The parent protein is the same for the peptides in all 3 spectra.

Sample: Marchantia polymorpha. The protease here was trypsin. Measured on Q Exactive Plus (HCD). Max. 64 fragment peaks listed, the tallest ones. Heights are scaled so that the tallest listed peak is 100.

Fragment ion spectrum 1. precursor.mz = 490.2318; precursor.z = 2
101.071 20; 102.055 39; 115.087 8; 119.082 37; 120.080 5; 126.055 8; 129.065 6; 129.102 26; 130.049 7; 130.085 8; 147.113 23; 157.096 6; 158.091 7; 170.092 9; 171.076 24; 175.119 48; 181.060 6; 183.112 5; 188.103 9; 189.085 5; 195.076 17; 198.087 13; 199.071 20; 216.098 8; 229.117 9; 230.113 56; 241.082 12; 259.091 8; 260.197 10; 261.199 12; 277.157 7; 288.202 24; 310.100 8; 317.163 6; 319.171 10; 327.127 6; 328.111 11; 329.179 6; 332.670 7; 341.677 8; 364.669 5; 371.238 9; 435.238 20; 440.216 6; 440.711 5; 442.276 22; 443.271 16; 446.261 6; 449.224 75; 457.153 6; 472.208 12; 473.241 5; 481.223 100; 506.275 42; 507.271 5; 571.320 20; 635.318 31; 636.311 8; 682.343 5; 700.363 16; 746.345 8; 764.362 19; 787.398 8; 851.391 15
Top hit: QSEEAM[+15.9949]IR
Match confidence: 0.99
Interpreted peaks: y1+ 175.119, y2+ 288.202, y3+ 435.238, y4+ 506.275, y5+ 635.318, y6+ 764.362, y7+ 851.391, b2+ 216.098, y1-NH3+ 158.091, y3-CH4SO+ 371.238, y4-CH4SO+ 442.276, y5-CH4SO+ 571.320, y6-CH4SO+ 700.363, y6-H2O+ 746.345, y7-CH4SO+ 787.398, b2-H2O+ 198.087, b2-NH3+ 199.071, b3-H2O+ 327.127, b3-NH3+ 328.111, b4-NH3+ 457.153, a1+ 101.071, a2+ 188.103, p-H2O++ 481.223, imm(E) 102.055

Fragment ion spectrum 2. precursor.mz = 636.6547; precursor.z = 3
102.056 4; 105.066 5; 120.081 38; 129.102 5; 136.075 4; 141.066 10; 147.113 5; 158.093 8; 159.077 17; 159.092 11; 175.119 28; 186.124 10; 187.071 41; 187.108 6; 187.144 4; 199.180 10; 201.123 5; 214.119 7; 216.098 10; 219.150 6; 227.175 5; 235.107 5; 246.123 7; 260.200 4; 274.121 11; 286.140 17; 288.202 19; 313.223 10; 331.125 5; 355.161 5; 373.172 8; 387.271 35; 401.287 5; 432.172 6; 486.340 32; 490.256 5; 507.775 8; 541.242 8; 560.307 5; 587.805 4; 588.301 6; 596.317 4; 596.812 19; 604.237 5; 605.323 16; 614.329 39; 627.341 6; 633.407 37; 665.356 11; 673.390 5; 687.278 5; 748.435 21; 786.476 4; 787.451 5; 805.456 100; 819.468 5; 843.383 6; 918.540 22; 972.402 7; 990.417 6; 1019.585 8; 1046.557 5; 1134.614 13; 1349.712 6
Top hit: GEVSWSQDTLGDFVVLR
Match confidence: 0.99
Interpreted peaks: y1+ 175.119, y2+ 288.202, y3+ 387.271, y4+ 486.340, y5+ 633.407, y6+ 748.435, y7+ 805.456, y8+ 918.540, y9+ 1019.585, y10+ 1134.614, y12+ 1349.712, b2+ 187.071, b3+ 286.140, b4+ 373.172, b9+ 990.417, y1-NH3+ 158.093, y7-H2O+ 787.451, b4-H2O+ 355.161, b5-H2O+ 541.242, b9-H2O+ 972.402, a2+ 159.077, internal VS 187.108, internal SQ 216.098, internal SW-CO 246.123, internal SW 274.121, internal SQD 331.125, internal SQDT 432.172, imm(E) 102.056, imm(F) 120.081, imm(W) 159.092

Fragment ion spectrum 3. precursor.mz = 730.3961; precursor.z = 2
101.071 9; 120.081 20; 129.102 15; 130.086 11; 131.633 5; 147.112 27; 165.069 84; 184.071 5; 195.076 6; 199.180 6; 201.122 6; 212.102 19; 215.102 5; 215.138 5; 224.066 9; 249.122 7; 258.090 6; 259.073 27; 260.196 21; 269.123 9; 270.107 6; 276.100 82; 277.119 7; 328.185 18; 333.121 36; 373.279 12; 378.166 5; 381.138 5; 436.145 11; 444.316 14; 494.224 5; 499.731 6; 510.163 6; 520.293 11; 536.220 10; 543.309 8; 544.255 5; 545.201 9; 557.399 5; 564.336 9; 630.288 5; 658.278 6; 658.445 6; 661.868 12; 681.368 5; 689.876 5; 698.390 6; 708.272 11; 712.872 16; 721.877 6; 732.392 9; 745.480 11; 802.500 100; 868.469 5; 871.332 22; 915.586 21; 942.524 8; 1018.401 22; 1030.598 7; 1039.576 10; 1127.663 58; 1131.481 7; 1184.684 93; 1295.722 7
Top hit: M[+15.9949]QGPDIGSTLALLK
Match confidence: 0.99
Interpreted peaks: y1+ 147.112, y2+ 260.196, y3+ 373.279, y4+ 444.316, y5+ 557.399, y6+ 658.445, y7+ 745.480, y8+ 802.500, y9+ 915.586, y11+ 1127.663, y11++ 564.336, y12+ 1184.684, b2+ 276.100, b3+ 333.121, b5+ 545.201, b6+ 658.278, y1-H2O+ 129.102, y1-NH3+ 130.086, y13-NH3+ 1295.722, b2-CH4SO+ 212.102, b2-H2O+ 258.090, b2-NH3+ 259.073, b3-CH4SO+ 269.123, a6+ 630.288, p-CH4SO++ 698.390, p-NH3++ 721.877, internal TL 215.138, internal GPD 270.107, imm(Q) 101.071

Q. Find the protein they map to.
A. glutamate--tRNA ligase (AXG93_1923s1220, A0A176VFJ1).

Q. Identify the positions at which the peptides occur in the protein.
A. QSEEAMIR (144-151), GEVSWSQDTLGDFVVLR (263-279), MQGPDIGSTLALLK (550-563).

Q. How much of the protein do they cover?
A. Of the 611 residues in the protein, the peptides cover 39, or 6%.